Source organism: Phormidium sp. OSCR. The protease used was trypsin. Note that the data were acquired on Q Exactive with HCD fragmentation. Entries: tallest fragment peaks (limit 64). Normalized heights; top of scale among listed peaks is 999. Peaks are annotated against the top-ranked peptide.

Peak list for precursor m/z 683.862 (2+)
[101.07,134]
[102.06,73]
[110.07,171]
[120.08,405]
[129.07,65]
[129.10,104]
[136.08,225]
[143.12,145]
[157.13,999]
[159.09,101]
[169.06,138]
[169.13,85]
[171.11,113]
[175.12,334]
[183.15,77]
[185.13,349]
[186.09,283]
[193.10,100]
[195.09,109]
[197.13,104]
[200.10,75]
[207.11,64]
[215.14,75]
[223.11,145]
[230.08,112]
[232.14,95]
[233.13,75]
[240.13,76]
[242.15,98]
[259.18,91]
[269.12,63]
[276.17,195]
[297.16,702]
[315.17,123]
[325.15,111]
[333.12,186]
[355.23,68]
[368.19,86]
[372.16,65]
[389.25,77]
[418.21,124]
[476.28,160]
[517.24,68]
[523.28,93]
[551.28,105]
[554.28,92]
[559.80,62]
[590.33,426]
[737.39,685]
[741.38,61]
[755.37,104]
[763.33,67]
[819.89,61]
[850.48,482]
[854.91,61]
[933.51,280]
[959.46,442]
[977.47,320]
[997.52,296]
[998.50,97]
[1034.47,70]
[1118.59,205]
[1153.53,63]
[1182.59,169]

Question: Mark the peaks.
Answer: y1 175.12 | y2 276.17 | y3 389.25 | y4 476.28 | y5 590.33 | y6 737.39 | y7 850.48 | y8 997.52 | y10 1182.59 | b2 185.13 | b3 242.15 | b5 517.24 | y8-CH4SO 933.51 | y9-H2O²⁺ 554.28 | y10-CH4SO 1118.59 | a2 157.13 | internal IG-CO 143.12 | internal IG 171.11 | internal GQ 186.09 | internal LT-H2O 197.13 | internal LT 215.14 | internal NSL-H2O 297.16 | internal NSL 315.17 | internal GQM[+15.9949] 333.12 | imm. Q 101.07 | imm. F 120.08

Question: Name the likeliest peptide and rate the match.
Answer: AIGQM[+15.9949]LFNSLTR (99%)

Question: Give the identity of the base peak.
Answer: m/z 157.13 corresponds to a2, i.e. the first 2 residues (AI), charge 1+, minus CO.

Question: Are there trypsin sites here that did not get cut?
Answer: No missed sites.

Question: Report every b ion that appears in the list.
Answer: b2, b3 and b5.